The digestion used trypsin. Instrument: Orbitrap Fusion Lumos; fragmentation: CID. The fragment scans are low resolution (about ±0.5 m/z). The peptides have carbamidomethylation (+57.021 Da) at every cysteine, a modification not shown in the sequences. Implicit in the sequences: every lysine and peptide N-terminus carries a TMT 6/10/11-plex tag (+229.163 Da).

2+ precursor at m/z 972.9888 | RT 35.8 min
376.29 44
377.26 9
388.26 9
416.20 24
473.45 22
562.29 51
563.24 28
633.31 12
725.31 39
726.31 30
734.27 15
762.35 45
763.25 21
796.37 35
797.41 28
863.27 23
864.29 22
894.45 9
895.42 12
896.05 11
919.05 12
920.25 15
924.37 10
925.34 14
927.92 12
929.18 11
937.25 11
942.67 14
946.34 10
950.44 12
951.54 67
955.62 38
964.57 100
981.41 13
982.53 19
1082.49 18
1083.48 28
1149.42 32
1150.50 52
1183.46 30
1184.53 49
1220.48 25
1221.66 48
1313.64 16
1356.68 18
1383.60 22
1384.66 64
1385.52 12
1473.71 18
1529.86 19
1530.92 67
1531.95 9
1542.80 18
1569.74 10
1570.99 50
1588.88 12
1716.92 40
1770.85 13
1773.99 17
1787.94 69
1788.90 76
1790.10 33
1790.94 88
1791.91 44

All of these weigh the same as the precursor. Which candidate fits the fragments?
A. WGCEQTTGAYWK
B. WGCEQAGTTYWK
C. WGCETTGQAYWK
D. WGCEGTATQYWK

C, i.e. WGCETTGQAYWK. b and y ions matched to peaks: 14 for A, 13 for B, 19 for C and 13 for D.

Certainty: 99%
Fragment annotation: y1 (376.29), y1 M+1 (377.26), a1 (388.26), b1 (416.20), b2 (473.45), y2 (562.29), b3 (633.31), y3 (725.31), a4 (734.27), b4 (762.35), b4 M+1 (763.25), y4 (796.37), b5 (863.27), y5 (924.37), b6-H2O (946.34), y6 (981.41), y7 (1082.49), b8 (1149.42), y8 (1183.46), b9 (1220.48), b10 (1383.60), y11 (1529.86), b11 (1569.74)